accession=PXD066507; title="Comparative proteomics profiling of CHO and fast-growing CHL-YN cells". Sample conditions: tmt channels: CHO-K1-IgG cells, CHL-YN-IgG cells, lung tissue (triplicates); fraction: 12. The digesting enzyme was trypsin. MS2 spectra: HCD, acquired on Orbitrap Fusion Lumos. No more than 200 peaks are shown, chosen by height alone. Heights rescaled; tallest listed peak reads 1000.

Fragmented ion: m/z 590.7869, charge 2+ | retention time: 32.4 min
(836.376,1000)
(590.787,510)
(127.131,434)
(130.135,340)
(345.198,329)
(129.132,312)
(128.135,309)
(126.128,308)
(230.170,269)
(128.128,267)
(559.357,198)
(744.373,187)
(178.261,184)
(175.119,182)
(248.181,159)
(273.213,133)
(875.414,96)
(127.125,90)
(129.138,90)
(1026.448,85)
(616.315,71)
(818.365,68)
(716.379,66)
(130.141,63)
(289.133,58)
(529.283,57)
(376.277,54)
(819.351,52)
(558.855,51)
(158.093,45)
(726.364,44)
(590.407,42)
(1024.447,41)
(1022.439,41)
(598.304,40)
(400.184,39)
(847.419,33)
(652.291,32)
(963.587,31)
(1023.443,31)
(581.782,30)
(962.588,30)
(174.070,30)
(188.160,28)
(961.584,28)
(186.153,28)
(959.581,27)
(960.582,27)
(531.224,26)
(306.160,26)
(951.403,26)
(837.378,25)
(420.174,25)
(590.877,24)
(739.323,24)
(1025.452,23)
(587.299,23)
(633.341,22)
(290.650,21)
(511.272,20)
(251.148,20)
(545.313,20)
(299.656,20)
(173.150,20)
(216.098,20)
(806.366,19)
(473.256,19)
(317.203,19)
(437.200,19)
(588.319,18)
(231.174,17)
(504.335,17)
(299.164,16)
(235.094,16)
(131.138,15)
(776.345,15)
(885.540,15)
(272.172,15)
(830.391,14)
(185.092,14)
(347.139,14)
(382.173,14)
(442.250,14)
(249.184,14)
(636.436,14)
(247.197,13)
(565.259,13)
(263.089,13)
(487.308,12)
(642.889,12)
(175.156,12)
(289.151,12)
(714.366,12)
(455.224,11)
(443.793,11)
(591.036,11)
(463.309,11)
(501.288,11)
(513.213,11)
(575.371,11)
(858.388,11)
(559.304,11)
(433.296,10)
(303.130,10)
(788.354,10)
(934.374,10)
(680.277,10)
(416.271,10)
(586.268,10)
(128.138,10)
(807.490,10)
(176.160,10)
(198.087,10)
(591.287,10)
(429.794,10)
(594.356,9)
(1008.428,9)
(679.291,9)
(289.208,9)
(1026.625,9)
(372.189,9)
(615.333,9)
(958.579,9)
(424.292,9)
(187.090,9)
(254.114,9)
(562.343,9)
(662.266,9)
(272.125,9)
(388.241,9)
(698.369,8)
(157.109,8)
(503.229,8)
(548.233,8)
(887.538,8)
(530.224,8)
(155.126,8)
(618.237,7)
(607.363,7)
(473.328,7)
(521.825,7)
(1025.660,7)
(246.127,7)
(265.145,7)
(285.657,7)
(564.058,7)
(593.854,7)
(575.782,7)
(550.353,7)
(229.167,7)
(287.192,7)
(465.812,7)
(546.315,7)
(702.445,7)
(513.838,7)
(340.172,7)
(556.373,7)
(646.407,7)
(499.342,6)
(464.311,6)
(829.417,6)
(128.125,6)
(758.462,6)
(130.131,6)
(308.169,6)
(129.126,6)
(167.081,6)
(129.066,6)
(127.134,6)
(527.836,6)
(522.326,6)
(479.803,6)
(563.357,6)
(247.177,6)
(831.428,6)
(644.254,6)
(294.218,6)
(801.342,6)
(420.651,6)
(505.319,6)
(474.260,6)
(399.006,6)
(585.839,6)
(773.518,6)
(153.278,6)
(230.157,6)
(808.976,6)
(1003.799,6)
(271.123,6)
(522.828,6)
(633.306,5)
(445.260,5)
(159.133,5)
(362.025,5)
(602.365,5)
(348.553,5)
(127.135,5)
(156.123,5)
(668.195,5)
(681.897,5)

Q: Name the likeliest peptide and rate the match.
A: [TMT6plex]-DPSSQMMR
Probability: 0.99
Alternative assignments: none

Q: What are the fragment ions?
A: [(126.128, "tag reporter"), (127.125, "tag reporter"), (127.131, "tag reporter"), (127.134, "tag reporter"), (127.135, "tag reporter"), (128.125, "tag reporter"), (128.128, "tag reporter"), (128.135, "tag reporter"), (128.138, "tag reporter"), (129.126, "tag reporter"), (129.132, "tag reporter"), (129.138, "tag reporter"), (130.131, "tag reporter"), (130.135, "tag reporter"), (130.141, "tag reporter"), (131.138, "tag reporter"), (157.109, "y1-H2O"), (158.093, "y1-NH3"), (167.081, "int(PS-H2O)"), (175.119, "y1"), (185.092, "int(PS)"), (198.087, "int(SQ-H2O)"), (216.098, "int(SQ)"), (230.170, "tag ion"), (231.174, "tag ion+i"), (235.094, "int(MM-CO)"), (254.114, "int(PSS-H2O)"), (263.089, "int(MM)"), (272.125, "int(PSS)"), (289.133, "y2-NH3"), (303.130, "int(SSQ)"), (306.160, "y2"), (317.203, "a1"), (345.198, "b1"), (347.139, "int(SQM)"), (400.184, "int(PSSQ)"), (420.174, "y3-NH3"), (437.200, "y3"), (442.250, "b2"), (501.288, "a3"), (511.272, "b3-H2O"), (529.283, "b3"), (531.224, "int(PSSQM)"), (548.233, "y4-NH3"), (565.259, "y4"), (581.782, "p-H2O²⁺"), (588.319, "a4"), (590.787, "p²⁺"), (591.287, "p²⁺+i"), (598.304, "b4-H2O"), (616.315, "b4"), (652.291, "y5"), (662.266, "int(PSSQMM)"), (716.379, "a5"), (726.364, "b5-H2O"), (739.323, "y6"), (744.373, "b5"), (818.365, "y7-H2O"), (819.351, "y7-NH3"), (836.376, "y7"), (837.378, "y7+i"), (847.419, "a6"), (858.388, "b6-NH3"), (875.414, "b6")]

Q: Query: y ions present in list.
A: y1, y2, y3, y4, y5, y6 and y7.

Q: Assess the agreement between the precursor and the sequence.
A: Theory gives m/z 590.7862; the error is then +1.1 ppm.

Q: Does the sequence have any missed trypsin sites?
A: No site was missed.

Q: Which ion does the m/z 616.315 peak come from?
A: The ion at m/z 616.315 is b4, corresponding to the first 4 residues (DPSS), charge 1+.